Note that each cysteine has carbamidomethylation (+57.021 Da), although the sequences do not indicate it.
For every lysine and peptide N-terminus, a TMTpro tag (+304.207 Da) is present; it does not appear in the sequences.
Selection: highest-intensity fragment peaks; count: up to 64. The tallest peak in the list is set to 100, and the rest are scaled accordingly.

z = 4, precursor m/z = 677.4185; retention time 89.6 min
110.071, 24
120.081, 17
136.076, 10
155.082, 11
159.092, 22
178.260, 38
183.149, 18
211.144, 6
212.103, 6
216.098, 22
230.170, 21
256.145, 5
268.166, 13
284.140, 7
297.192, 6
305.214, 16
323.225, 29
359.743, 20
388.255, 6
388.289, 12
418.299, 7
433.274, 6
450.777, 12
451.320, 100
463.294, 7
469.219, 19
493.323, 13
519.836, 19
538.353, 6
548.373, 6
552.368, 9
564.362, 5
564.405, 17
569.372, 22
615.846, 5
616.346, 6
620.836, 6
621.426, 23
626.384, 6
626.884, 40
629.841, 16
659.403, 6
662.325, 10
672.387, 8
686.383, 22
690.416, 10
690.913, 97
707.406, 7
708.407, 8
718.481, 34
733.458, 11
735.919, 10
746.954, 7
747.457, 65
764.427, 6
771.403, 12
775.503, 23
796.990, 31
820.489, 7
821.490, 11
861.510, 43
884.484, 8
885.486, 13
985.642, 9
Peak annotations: y1+ (451.320), y2+ (564.405), y3+ (621.426), y4+ (718.481), y4++ (359.743), y5+ (775.503), y5++ (388.255), y7+ (985.642), y7++ (493.323), b3++ (463.294), b4++ (519.836), b5++ (569.372), b6++ (626.884), b7++ (690.913), b8++ (747.457), b9++ (796.990), b10++ (861.510), int GP (155.082), int PL-CO (183.149), int PL (211.144), int GPG (212.103), int PLG (268.166), whole tag (305.214)
Best match: KMGLVDQLVEPLGPGIK
Confidence in the match: 99%
Modified residues: only the fixed ones; Formula: C105[13C]21H215N23[15N]6O32S; Monoisotopic mass: 2705.6335 Da; Mass error: +4.2 ppm; Bond coverage: 13 of 16; Protein: Trifunctional enzyme subunit alpha, mitochondrial (Hadha, Q8BMS1); Position in protein: 214-230; Organism: Mus musculus; Stretches of unproven order: K1-G3, P11-L12

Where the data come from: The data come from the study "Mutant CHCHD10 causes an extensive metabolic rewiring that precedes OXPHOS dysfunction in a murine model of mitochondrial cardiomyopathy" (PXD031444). Sample: Mus musculus. Conditions of this sample: material: heart. The proteins underwent trypsin digestion. MS2 spectra: HCD, acquired on Orbitrap Fusion Lumos.